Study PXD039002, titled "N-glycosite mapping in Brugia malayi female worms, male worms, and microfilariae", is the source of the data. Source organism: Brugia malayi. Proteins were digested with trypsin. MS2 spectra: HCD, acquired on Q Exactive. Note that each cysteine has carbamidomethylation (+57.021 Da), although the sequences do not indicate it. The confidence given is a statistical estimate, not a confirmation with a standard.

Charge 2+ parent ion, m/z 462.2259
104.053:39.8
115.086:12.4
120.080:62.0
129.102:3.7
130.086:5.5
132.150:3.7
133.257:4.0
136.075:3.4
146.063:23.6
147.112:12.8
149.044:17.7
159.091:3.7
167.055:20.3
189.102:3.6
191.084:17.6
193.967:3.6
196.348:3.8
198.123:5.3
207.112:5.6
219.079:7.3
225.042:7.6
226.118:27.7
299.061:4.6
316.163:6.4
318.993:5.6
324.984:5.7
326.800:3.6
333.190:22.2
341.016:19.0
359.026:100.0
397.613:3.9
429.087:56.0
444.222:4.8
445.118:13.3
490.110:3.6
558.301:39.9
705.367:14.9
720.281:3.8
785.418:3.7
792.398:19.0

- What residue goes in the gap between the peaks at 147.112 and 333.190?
  Observed difference: 186.078. Matching residue: tryptophan (W). Residue mass: 186.079.

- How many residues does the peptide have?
  A total of 7 residues.

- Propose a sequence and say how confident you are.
  MSFPQWK
ID confidence: 99%

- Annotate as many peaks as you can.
  - 147.112: y1
- 333.190: y2
- 558.301: y4
- 705.367: y5
- 792.398: y6
- 219.079: b2
- 129.102: y1-H2O
- 130.086: y1-NH3
- 316.163: y2-NH3
- 444.222: y3-NH3
- 191.084: a2
- 198.123: internal PQ-CO
- 226.118: internal PQ
- 104.053: imm(M)
- 120.080: imm(F)
- 159.091: imm(W)

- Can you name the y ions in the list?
  y1, y2, y4, y5 and y6.

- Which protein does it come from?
  Bm5591 (bma-cdk-1.2, A0A0K0JJI5), residues 247 to 253.